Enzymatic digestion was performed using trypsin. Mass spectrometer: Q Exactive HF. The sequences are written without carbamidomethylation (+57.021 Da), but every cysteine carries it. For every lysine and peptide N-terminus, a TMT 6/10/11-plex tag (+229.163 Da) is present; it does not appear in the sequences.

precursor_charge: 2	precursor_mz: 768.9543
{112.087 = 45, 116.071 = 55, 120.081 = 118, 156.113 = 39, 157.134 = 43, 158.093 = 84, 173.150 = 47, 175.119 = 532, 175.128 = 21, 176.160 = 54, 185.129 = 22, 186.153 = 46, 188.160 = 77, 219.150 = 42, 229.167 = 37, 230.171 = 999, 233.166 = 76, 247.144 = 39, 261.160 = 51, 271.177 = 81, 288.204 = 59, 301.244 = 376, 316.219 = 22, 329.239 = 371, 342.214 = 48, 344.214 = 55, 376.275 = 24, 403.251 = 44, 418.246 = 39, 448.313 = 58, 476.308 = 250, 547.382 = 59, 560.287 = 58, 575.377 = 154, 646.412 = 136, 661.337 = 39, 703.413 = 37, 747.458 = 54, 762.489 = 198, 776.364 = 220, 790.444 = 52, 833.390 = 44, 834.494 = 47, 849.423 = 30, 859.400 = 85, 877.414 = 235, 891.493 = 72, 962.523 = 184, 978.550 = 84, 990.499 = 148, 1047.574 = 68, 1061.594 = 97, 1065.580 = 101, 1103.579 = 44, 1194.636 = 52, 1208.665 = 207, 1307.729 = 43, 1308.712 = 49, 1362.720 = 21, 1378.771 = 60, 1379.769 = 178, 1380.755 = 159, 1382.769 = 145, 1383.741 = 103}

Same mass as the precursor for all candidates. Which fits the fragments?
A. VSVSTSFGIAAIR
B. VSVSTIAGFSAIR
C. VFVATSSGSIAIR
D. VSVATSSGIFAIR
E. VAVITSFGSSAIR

C, VFVATSSGSIAIR. Matched b and y ions per candidate: 8 for A, 6 for B, 16 for C, 4 for D and 4 for E.

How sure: 0.99
What each peak is:
  175.119 y1
  288.204 y2
  703.413 y7
  790.444 y8
  891.493 y9
  962.523 y10
  1061.594 y11
  1208.665 y12
  329.239 b1
  476.308 b2
  575.377 b3
  646.412 b4
  747.458 b5
  834.494 b6
  978.550 b8
  1065.580 b9
  158.093 y1-NH3
  271.177 y2-NH3
  342.214 y3-NH3
  1047.574 b9-H2O
  301.244 a1
  448.313 a2
  547.382 a3
  157.134 int. IA-CO
  185.129 int. IA
  219.150 int. FV-CO
  247.144 int. FV
  112.087 Imm-R-NH3
  120.081 Imm-F
  230.171 tag ion
Probably mixed in: NSETDTIIFIR, 2+, precursor 769.43. Ions: b3 560.287, b4 661.337, y6 762.489, b5 776.364, b6 877.414, b7 990.499, b8 1103.579, y10 1194.636